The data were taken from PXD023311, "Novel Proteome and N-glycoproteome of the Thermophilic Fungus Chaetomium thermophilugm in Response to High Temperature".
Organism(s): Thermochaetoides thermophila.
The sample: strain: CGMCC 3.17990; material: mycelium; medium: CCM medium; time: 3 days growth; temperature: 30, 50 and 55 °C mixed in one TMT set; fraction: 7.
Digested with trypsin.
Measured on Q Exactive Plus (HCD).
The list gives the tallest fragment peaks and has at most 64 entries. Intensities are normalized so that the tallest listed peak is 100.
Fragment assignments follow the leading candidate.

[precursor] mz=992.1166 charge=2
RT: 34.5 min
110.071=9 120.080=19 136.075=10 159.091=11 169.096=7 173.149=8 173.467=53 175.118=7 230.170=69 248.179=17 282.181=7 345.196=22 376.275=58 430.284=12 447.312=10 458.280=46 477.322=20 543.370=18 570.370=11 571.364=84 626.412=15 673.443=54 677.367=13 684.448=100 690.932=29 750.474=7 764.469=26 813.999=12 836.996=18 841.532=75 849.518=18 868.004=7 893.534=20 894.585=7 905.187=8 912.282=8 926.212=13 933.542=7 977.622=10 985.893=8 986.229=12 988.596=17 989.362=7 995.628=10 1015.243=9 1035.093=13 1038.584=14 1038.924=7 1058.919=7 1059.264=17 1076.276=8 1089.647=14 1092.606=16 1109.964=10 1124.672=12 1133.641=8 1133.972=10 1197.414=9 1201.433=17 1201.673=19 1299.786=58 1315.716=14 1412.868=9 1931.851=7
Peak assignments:
120.080	Imm-F
169.096	internal PA
230.170	cleaved tag
345.196	b1
376.275	y1
430.284	a2
458.280	b2
477.322	y2
543.370	a3
571.364	b3
673.443	y4
684.448	b4
841.532	y6
894.585	b6
977.622	b7-H2O
988.596	y7
995.628	b7
1089.647	y8
1299.786	y10
1412.868	y11
Possible sequences:
* [TMT6plex]-DLILPLTFPAPVTK[TMT6plex] - secure, 99%
Modifications: a TMT 6/10/11-plex tag on the N-terminus and a TMT 6/10/11-plex tag on K14; Calculated mass: 1982.2222 Da; Mass error: -1.8 ppm; Bond coverage: 10 of 13; Measured neutral mass: 1982.219 Da; Order not fixed by the main ion series: P5-L6, P9-A10, P11-V12